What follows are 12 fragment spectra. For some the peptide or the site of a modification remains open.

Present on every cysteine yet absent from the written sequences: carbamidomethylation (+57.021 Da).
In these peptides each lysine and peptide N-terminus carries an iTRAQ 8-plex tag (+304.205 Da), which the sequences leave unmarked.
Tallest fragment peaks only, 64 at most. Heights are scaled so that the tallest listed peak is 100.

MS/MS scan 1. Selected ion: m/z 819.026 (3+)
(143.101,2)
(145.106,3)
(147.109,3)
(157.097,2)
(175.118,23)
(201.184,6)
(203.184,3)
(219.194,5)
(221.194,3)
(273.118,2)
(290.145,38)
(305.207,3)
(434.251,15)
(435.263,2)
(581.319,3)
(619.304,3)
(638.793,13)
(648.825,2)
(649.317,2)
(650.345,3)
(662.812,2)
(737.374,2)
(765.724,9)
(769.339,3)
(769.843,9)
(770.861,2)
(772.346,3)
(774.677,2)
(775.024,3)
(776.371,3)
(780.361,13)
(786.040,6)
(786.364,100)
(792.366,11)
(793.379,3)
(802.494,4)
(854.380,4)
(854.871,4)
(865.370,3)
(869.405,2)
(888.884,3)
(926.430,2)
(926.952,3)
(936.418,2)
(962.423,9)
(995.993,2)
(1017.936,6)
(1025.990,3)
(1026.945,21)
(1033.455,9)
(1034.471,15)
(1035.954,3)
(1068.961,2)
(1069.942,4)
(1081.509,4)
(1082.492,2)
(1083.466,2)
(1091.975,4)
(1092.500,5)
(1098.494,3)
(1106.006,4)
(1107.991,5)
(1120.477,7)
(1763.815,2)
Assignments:
| m/z | ion |
|---|---|
| 175.12 | y1 |
| 273.12 | y2-NH3 |
| 290.15 | y2 |
| 434.25 | b1 |
| 581.32 | b2 |
| 619.30 | b8-H3PO4²⁺ |
| 638.79 | y12²⁺ |
| 650.35 | b3-H3PO4 |
| 737.37 | b4-H3PO4 |
| 786.36 | precursor-H3PO4³⁺ |
| 854.38 | y16²⁺ |
| 865.37 | y8 |
| 869.41 | b14-H3PO4²⁺ |
| 888.88 | y17-H3PO4²⁺ |
| 926.43 | b15-H3PO4²⁺ |
| 936.42 | b5 |
| 962.42 | y18-H3PO4²⁺ |
| 1033.46 | y10 |
| 1034.47 | b17-H3PO4²⁺ |
| 1081.51 | b7-H3PO4 |
| 1083.47 | b17²⁺ |
| 1091.98 | b18-H3PO4²⁺ |
| 1120.48 | y11 |
Likeliest peptide: EFS[+79.9663]STQDRSPASSANTDDR (90%)
Mods: phosphorylation on S3 | Taxon: Phaeodactylum tricornutum

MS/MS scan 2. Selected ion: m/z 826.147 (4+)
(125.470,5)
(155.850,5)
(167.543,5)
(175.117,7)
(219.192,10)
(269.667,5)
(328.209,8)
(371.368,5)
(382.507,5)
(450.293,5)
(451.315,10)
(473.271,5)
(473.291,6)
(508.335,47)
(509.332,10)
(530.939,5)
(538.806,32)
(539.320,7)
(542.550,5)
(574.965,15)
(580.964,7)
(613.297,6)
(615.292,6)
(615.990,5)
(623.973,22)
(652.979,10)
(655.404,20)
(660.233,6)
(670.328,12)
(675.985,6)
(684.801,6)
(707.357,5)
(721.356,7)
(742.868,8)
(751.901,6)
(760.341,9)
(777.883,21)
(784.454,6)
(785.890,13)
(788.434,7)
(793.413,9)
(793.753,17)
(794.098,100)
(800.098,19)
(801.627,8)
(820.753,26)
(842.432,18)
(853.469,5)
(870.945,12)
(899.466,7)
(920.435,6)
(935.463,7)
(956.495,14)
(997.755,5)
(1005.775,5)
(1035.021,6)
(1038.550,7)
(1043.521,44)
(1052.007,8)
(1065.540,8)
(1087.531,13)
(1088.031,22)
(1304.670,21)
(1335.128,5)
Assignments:
| m/z | ion |
|---|---|
| 328.21 | y3²⁺ |
| 451.32 | y1 |
| 508.34 | y2 |
| 655.40 | y3 |
| 742.87 | b9-NH3²⁺ |
| 784.45 | y4 |
| 785.89 | b10-H3PO4²⁺ |
| 842.43 | b11-H3PO4²⁺ |
| 870.95 | b12-H3PO4²⁺ |
| 899.47 | y5 |
| 956.50 | y6 |
| 1043.52 | y7 |
Likeliest peptide: FKGGGDDDTS[+79.9663]IGM[+15.9949]SSVSGDEFGK (60%); else FKGGGDDDT[+79.9663]SIGM[+15.9949]SSVSGDEFGK (30%)
Too few site-determining ions to place the modification firmly.
Taxon: Phaeodactylum tricornutum

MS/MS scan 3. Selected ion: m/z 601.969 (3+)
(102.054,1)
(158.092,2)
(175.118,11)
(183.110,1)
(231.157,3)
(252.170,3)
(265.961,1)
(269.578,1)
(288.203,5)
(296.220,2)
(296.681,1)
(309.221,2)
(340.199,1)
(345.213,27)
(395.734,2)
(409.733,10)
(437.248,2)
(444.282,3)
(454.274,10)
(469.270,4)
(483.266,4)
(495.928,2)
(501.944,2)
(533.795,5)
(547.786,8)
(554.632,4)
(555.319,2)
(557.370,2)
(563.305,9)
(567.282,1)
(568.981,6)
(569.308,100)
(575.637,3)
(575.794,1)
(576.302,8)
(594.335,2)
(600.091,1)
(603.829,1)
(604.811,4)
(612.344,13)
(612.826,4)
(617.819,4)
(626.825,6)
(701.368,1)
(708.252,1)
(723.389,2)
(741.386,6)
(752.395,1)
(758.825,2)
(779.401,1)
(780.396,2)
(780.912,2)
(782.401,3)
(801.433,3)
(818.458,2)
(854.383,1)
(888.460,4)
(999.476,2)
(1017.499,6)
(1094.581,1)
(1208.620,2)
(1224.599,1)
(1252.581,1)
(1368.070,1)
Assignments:
| m/z | ion |
|---|---|
| 102.05 | imm E |
| 158.09 | y1-NH3 |
| 175.12 | y1 |
| 231.16 | b1²⁺ |
| 288.20 | y2 |
| 345.21 | b3²⁺ |
| 409.73 | b4²⁺ |
| 454.27 | y4-H3PO4 |
| 483.27 | b5²⁺ |
| 547.79 | b6²⁺ |
| 555.32 | y5-H3PO4 |
| 557.37 | b2-NH3 |
| 569.31 | precursor-H3PO4³⁺ |
| 576.30 | b7²⁺ |
| 612.34 | y6-H3PO4 |
| 617.82 | b8-H2O²⁺ |
| 626.83 | b8²⁺ |
| 741.39 | y7-H3PO4 |
| 801.43 | b4-NH3 |
| 818.46 | b4 |
| 888.46 | y8-H3PO4 |
| 1017.50 | y9-H3PO4 |
| 1094.58 | b6 |
Likeliest peptide: RIDEFEGTPS[+79.9663]IR (60%); else RIDEFEGT[+79.9663]PSIR (35%)
Too few site-determining ions to place the modification firmly.
Taxon: Phaeodactylum tricornutum

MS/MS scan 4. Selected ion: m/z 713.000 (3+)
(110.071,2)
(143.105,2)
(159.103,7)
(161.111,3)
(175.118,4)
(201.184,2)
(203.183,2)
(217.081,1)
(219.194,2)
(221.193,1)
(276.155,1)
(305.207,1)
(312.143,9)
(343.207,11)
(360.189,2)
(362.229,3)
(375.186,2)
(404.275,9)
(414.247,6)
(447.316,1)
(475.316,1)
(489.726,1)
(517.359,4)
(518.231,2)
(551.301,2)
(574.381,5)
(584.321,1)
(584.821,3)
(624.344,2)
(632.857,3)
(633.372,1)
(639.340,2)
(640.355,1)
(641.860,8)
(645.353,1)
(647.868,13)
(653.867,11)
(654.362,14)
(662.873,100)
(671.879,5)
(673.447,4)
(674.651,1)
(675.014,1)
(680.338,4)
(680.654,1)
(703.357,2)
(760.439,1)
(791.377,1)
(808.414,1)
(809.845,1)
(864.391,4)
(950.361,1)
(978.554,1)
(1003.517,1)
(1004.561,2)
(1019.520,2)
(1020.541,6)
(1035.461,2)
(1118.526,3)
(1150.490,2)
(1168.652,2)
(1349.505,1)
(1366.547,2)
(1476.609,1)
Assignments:
| m/z | ion |
|---|---|
| 110.07 | imm H |
| 175.12 | y1 |
| 276.16 | y5²⁺ |
| 343.21 | y3 |
| 375.19 | y7-H3PO4²⁺ |
| 404.28 | b1 |
| 414.25 | y4 |
| 489.73 | y9-H3PO4²⁺ |
| 517.36 | b2 |
| 518.23 | y10-H3PO4²⁺ |
| 551.30 | y5 |
| 574.38 | b3 |
| 673.45 | b4 |
| 680.34 | y6 |
| 864.39 | y8-H3PO4 |
| 1004.56 | b7 |
| 1035.46 | y10-H3PO4 |
| 1150.49 | y11-H3PO4 |
| 1366.55 | y13-H3PO4 |
Likeliest peptide: VIGVSEDGNDS[+79.9663]EHAPAR (99%)
Mods: phosphorylation on S11 | Taxon: Phaeodactylum tricornutum

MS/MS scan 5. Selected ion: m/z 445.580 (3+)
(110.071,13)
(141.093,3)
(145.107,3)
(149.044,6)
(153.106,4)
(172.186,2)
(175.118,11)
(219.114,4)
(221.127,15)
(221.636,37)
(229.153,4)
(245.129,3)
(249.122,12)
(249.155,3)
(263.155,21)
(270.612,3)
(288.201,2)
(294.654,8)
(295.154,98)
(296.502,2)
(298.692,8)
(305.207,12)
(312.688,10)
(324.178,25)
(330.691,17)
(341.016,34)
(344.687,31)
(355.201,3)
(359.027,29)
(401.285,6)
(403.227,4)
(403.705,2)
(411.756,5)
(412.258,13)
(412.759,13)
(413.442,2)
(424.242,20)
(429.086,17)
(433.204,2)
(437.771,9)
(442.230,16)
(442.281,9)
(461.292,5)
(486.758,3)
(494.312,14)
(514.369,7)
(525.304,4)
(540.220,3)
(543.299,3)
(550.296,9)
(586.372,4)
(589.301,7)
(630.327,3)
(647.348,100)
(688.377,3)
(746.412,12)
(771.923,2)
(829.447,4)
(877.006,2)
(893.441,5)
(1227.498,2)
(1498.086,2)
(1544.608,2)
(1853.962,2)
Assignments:
| m/z | ion |
|---|---|
| 110.07 | imm H |
| 175.12 | y1 |
| 221.64 | b1²⁺ |
| 295.15 | b2²⁺ |
| 324.18 | y5²⁺ |
| 344.69 | b3²⁺ |
| 403.23 | y3 |
| 424.24 | precursor-CH4SO³⁺ |
| 525.30 | b2-CH4SO |
| 550.30 | y4 |
| 589.30 | b2 |
| 630.33 | y5-NH3 |
| 647.35 | y5 |
| 688.38 | b3 |
| 746.41 | y6 |
| 829.45 | y7-CH4SO |
| 893.44 | y7 |
Likeliest peptide: HM[+15.9949]VPFVER (99%)
Mods: oxidation on M2 | Taxon: Phaeodactylum tricornutum

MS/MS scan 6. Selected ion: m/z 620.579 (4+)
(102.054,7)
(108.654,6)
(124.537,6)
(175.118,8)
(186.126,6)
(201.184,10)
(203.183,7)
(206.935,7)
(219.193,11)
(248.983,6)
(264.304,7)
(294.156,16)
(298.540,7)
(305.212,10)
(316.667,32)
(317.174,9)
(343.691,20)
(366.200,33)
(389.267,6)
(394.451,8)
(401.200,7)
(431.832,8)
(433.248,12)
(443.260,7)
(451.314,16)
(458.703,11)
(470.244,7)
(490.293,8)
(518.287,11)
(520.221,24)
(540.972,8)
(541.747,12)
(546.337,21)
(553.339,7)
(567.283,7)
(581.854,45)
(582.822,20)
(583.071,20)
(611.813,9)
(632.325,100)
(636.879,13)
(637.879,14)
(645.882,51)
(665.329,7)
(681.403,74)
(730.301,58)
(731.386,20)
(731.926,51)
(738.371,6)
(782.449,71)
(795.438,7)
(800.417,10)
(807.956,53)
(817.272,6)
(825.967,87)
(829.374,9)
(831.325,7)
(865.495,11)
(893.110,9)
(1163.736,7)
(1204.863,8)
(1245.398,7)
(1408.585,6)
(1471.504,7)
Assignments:
| m/z | ion |
|---|---|
| 102.05 | imm E |
| 175.12 | y1 |
| 305.21 | cleaved tag |
| 433.25 | y4²⁺ |
| 518.29 | b3-H3PO4 |
| 546.34 | y6²⁺ |
| 581.85 | y7²⁺ |
| 632.33 | b4-H3PO4 |
| 636.88 | y8-H2O²⁺ |
| 645.88 | y8²⁺ |
| 681.40 | y9²⁺ |
| 730.30 | b4 |
| 731.39 | b5-H3PO4 |
| 731.93 | y10²⁺ |
| 782.45 | y11²⁺ |
| 825.97 | y12²⁺ |
| 829.37 | b5 |
| 865.50 | y4 |
Likeliest peptide: S[+79.9663]SGNVSTTAQALLEKER (55%); else SS[+79.9663]GNVSTTAQALLEKER (40%)
Too few site-determining ions to place the modification firmly.
Taxon: Phaeodactylum tricornutum

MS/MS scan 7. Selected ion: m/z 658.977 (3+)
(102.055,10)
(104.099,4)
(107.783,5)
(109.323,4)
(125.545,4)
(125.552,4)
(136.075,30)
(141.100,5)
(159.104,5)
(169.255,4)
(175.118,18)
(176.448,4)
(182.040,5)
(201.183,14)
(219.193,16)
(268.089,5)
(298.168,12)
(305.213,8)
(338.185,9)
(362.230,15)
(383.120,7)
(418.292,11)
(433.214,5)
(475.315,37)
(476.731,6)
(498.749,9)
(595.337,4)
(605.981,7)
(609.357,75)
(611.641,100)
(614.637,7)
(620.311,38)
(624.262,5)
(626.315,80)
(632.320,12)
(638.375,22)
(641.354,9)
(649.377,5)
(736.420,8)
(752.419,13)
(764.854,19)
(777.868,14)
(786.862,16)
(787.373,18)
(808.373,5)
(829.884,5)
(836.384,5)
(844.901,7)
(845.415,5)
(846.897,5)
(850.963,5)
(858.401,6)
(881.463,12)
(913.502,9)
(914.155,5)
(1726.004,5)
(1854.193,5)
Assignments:
| m/z | ion |
|---|---|
| 102.06 | imm E |
| 136.08 | imm Y |
| 175.12 | y1 |
| 298.17 | y4²⁺ |
| 305.21 | cleaved tag |
| 338.19 | y2 |
| 362.23 | b1 |
| 475.32 | b2 |
| 498.75 | y9-H3PO4²⁺ |
| 626.32 | precursor-H3PO4³⁺ |
| 638.38 | b3 |
| 752.42 | b4 |
| 881.46 | b5 |
Likeliest peptide: GLYNESSGTS[+79.9663]TRYR (50%); else GLYNES[+79.9663]SGTSTRYR (20%); else GLYNESS[+79.9663]GTSTRYR (20%); else GLYNESSGT[+79.9663]STRYR (10%)
Too few site-determining ions to place the modification firmly.
Taxon: Phaeodactylum tricornutum

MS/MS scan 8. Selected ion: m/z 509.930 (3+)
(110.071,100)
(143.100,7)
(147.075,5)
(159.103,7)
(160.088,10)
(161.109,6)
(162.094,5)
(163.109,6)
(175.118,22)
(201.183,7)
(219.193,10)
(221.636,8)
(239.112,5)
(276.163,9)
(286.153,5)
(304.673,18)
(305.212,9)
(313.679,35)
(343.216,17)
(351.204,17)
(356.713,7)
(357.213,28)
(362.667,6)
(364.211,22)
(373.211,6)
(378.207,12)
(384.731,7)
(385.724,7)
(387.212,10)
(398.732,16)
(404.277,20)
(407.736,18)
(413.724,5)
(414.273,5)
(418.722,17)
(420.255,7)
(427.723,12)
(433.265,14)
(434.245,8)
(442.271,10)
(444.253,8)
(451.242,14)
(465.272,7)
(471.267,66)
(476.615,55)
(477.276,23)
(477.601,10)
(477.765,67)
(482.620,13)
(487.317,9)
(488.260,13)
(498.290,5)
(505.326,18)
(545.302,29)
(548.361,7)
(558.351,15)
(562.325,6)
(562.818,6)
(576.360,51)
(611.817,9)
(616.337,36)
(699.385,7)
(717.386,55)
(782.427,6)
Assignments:
| m/z | ion |
|---|---|
| 110.07 | imm H |
| 175.12 | y1 |
| 239.11 | int HT |
| 276.16 | y2 |
| 305.21 | cleaved tag |
| 357.21 | b4²⁺ |
| 398.73 | b5-H2O²⁺ |
| 404.28 | b1 |
| 407.74 | b5²⁺ |
| 427.72 | y8-H3PO4²⁺ |
| 434.25 | b6-H2O²⁺ |
| 444.25 | y4-H3PO4 |
| 487.32 | b2-H2O |
| 505.33 | b2 |
| 545.30 | y5-H3PO4 |
| 548.36 | a3 |
| 558.35 | b3-H2O |
| 576.36 | b3 |
| 616.34 | y6-H3PO4 |
| 717.39 | y7-H3PO4 |
Likeliest peptide: VTAHTATVS[+79.9663]TR (85%); else VTAHTATVST[+79.9663]R (5%); else VTAHTAT[+79.9663]VSTR (5%)
Too few site-determining ions to place the modification firmly.
Mods: phosphorylation on S9 | Taxon: Phaeodactylum tricornutum

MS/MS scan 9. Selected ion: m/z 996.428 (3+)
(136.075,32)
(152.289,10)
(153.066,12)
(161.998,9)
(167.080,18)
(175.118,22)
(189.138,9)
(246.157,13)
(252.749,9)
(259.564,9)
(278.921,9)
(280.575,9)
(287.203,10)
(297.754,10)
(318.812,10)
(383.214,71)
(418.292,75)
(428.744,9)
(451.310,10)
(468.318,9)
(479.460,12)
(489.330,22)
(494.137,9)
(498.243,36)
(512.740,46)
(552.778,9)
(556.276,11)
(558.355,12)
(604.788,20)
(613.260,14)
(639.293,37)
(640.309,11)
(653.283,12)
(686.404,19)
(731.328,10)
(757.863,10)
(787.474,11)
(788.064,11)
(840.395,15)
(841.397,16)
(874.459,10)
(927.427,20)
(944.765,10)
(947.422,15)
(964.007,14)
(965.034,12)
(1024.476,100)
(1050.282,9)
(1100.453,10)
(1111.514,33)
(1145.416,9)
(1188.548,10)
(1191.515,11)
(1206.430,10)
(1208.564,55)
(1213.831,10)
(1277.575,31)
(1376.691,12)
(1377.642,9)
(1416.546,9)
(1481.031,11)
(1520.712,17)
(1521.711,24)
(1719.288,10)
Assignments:
| m/z | ion |
|---|---|
| 136.08 | imm Y |
| 175.12 | y1 |
| 246.16 | y2 |
| 383.21 | y3 |
| 418.29 | b1 |
| 489.33 | b2 |
| 498.24 | y4 |
| 512.74 | y9²⁺ |
| 558.36 | b3-H3PO4 |
| 604.79 | y11²⁺ |
| 613.26 | y5 |
| 639.29 | y12-H3PO4²⁺ |
| 686.40 | b4-H3PO4 |
| 787.47 | b5-H3PO4 |
| 840.40 | y7 |
| 841.40 | y7 13C |
| 927.43 | y8 |
| 1024.48 | y9 |
| 1111.51 | y10 |
| 1188.55 | b8-H2O |
| 1208.56 | y11 |
| 1277.58 | y12-H3PO4 |
| 1520.71 | y15-H3PO4 |
| 1521.71 | y15-H3PO4 13C |
Likeliest peptide: IAS[+79.9663]QTSM[+15.9949]SYGSVS[+79.9663]PSPSNLDDHAR (70%); else IASQT[+79.9663]SM[+15.9949]SYGSVS[+79.9663]PSPSNLDDHAR (15%); else IASQTS[+79.9663]M[+15.9949]SYGSVS[+79.9663]PSPSNLDDHAR (5%)
Too few site-determining ions to place the modification firmly.
Taxon: Phaeodactylum tricornutum

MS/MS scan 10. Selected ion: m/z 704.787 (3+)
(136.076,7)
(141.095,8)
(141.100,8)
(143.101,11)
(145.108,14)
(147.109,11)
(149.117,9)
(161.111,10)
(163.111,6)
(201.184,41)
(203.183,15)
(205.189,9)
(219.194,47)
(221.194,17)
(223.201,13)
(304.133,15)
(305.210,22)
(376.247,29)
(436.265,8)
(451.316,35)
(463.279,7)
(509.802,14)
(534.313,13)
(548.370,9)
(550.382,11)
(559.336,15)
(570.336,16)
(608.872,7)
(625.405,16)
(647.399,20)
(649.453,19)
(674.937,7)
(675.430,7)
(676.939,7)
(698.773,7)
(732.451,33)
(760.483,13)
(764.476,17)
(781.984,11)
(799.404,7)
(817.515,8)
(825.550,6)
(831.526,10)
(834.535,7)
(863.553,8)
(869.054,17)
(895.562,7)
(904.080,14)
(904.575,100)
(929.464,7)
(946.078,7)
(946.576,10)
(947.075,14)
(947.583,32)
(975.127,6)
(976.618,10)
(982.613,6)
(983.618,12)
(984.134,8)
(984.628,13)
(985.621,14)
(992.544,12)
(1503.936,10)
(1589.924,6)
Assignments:
| m/z | ion |
|---|---|
| 305.21 | cleaved tag |
| 376.25 | b1 |
| 451.32 | y1 |
| 463.28 | b2 |
| 534.31 | b3 |
| 550.38 | y2 |
| 625.41 | b7²⁺ |
| 647.40 | b4 |
| 649.45 | y3 |
| 674.94 | b8²⁺ |
| 676.94 | y7²⁺ |
| 698.77 | precursor-H2O³⁺ |
| 732.45 | b9²⁺ |
| 760.48 | b5 |
| 764.48 | y4 |
| 781.98 | b10²⁺ |
| 817.52 | b6 |
| 825.55 | y10²⁺ |
| 831.53 | b11²⁺ |
| 863.55 | y5 |
| 869.05 | y11²⁺ |
Likeliest peptide: ASALLGKVDVVK (99%)
Mods: only the fixed ones | Taxon: Phaeodactylum tricornutum

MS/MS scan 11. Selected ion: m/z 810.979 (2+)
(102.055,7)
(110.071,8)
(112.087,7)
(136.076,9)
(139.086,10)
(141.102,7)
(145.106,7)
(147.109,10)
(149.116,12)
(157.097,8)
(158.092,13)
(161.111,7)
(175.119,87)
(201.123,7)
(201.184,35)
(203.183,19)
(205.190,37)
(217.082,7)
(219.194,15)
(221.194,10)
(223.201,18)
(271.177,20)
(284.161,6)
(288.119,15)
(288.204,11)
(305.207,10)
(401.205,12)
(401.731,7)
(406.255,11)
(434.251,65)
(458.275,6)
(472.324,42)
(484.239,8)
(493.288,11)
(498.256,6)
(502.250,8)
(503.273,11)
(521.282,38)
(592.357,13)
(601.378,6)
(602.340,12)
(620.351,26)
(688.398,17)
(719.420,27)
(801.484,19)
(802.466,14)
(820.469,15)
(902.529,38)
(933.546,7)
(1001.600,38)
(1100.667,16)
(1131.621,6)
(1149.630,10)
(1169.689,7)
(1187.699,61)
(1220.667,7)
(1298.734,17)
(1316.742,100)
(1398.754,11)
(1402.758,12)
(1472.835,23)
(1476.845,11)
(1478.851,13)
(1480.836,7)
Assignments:
| m/z | ion |
|---|---|
| 102.06 | imm E |
| 112.09 | imm R-NH3 |
| 158.09 | y1-NH3 |
| 175.12 | y1 |
| 201.12 | int VT |
| 217.08 | int SE |
| 271.18 | y2-NH3 |
| 288.12 | int SEA |
| 288.20 | y2 |
| 401.21 | int LSEA |
| 406.26 | a1 |
| 434.25 | b1 |
| 472.32 | y4 |
| 493.29 | a2 |
| 503.27 | b2-H2O |
| 521.28 | b2 |
| 592.36 | a3 |
| 602.34 | b3-H2O |
| 620.35 | b3 |
| 688.40 | y6 |
| 719.42 | b4 |
| 801.48 | y7 |
| 802.47 | precursor-NH3²⁺ |
| 820.47 | b5 |
| 902.53 | y8 |
| 933.55 | b6 |
| 1001.60 | y9 |
| 1100.67 | y10 |
| 1131.62 | b8-H2O |
| 1149.63 | b8 |
| 1169.69 | y11-H2O |
| 1187.70 | y11 |
| 1220.67 | b9 |
Likeliest peptide: ESVVTLSEAILR (99%)
Mods: only the fixed ones | Taxon: Phaeodactylum tricornutum

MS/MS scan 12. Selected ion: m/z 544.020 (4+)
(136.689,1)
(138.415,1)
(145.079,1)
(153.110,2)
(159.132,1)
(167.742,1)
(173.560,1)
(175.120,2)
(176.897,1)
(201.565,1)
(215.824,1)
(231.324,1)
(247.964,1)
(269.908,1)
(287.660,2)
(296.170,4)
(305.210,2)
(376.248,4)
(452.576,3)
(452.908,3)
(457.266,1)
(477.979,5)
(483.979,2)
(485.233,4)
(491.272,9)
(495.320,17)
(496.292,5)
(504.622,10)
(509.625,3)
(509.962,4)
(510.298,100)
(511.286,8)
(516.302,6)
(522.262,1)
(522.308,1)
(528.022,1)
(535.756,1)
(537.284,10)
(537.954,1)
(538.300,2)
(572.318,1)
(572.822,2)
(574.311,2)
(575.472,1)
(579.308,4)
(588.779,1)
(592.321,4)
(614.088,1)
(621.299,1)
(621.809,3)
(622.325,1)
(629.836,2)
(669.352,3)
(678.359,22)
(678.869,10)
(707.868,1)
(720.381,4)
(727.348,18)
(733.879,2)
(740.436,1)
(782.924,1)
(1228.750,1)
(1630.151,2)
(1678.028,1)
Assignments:
| m/z | ion |
|---|---|
| 175.12 | y1 |
| 305.21 | cleaved tag |
| 376.25 | b1 |
| 485.23 | y12³⁺ |
| 491.27 | b2 |
| 496.29 | y4 |
| 522.26 | int TYTR |
| 574.31 | b3-H2O |
| 579.31 | y10-H3PO4²⁺ |
| 592.32 | b3 |
| 629.84 | y11-H3PO4²⁺ |
| 678.36 | y12-H3PO4²⁺ |
| 720.38 | b4 |
| 727.35 | y12²⁺ |
Likeliest peptide: ADTQPTYTRAS[+79.9663]TLHAR (45%); else ADTQPTYTRAST[+79.9663]LHAR (25%); else ADTQPTYT[+79.9663]RASTLHAR (25%)
Too few site-determining ions to place the modification firmly.
Taxon: Phaeodactylum tricornutum

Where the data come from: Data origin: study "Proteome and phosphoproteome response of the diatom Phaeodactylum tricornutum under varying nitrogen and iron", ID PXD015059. The analysed material came from Phaeodactylum tricornutum. Protease: trypsin. MS used: LTQ Orbitrap Velos.